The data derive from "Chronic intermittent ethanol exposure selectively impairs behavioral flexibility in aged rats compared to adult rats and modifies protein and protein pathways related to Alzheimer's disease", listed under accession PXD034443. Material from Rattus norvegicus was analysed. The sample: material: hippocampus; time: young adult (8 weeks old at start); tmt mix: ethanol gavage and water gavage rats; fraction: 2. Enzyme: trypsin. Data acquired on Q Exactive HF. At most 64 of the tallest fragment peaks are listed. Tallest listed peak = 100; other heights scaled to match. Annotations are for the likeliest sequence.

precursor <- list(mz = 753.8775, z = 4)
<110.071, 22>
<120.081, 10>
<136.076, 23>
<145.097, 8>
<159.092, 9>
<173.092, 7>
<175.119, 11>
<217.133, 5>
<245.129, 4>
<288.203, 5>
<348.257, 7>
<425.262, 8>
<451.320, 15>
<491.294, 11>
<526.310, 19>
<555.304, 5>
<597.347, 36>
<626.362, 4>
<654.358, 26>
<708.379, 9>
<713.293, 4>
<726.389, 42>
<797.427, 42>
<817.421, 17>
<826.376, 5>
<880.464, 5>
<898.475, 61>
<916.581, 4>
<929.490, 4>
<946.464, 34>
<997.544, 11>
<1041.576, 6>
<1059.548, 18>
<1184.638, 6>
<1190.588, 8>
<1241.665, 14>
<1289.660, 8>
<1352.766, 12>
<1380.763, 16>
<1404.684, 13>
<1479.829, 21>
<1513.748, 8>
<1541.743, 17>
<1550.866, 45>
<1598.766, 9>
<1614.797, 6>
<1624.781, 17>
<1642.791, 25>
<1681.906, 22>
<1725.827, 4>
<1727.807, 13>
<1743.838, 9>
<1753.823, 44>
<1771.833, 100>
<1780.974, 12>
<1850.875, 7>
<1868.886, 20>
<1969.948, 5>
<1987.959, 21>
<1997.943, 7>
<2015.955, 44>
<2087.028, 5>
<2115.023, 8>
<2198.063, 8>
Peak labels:
- 175.119: y(1) +R
- 288.203: y(2) +L
- 425.262: y(3) +H
- 526.310: y(4) +T
- 597.347: y(5) +A
- 726.389: y(6) +E
- 797.427: y(7) +A
- 898.475: y(8) +T
- 997.544: y(9) +V
- 1241.665: y(11) +PF
- 491.294: b(1) +[+304.2071]-W
- 654.358: b(2) +Y
- 817.421: b(3) +Y
- 946.464: b(4) +E
- 1059.548: b(5) +L
- 1190.588: b(6) +M
- 1289.660: b(7) +V
- 1404.684: b(8) +D
- 1541.743: b(9) +H
- 1642.791: b(10) +T
- 1771.833: b(11) +E
- 1868.886: b(12) +P
- 2015.955: b(13) +F
- 2115.023: b(14) +V
- 708.379: y(6)-H2O
- 880.464: y(8)-H2O
- 1624.781: b(10)-H2O
- 1753.823: b(11)-H2O
- 1850.875: b(12)-H2O
- 1997.943: b(13)-H2O
- 2198.063: b(15)-H2O
- 626.362: a(2)
- 1513.748: a(9)
- 1614.797: a(10)
- 1743.838: a(11)
- 1987.959: a(13)
- 2087.028: a(14)
- 145.097: TA-CO internal
- 173.092: TA internal
- 217.133: PF-CO internal
- 245.129: PF internal
- 110.071: H immonium
- 120.081: F immonium
- 136.076: Y immonium
- 159.092: W immonium
Suggested sequence: [+304.2071]-WYYELMVDHTEPFVTAEATHLR
P(correct): 99%
Molecular formula: C133[13C]7H203N31[15N]2O39S | Calculated mass: 3011.4812 Da | Error: -0.1 ppm | Bond coverage: 21 of 21 | Source protein: Ryanodine receptor 2 (Ryr2, B0LPN4) | Position in protein: 666-687 | Taxon: Rattus norvegicus | Order not shown by the fragments: none